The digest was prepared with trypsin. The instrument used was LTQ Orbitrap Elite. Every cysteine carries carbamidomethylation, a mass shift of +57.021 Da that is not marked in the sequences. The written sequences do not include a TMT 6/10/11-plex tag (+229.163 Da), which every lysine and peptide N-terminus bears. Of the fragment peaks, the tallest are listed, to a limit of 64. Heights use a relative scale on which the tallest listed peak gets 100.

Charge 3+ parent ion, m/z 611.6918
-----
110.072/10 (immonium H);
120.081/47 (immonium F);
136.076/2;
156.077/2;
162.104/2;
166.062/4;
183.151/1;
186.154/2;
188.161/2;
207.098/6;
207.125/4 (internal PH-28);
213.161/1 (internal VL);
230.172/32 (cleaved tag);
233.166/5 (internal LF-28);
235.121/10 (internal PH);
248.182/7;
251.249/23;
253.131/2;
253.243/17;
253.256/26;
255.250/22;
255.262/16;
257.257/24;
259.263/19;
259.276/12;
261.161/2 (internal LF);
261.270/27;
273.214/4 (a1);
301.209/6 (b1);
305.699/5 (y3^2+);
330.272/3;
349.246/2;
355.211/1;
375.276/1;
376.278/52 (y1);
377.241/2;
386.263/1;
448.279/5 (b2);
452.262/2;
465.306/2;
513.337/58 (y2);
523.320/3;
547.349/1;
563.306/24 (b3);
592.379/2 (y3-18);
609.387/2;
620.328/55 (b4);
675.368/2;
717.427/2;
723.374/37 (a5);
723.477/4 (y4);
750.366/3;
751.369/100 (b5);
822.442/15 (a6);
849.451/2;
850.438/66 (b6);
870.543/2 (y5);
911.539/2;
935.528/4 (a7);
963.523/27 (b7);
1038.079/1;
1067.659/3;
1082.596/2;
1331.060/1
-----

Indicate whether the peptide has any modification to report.
No modification to report.

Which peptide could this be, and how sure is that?
AFDGMVLFLPHK 0.99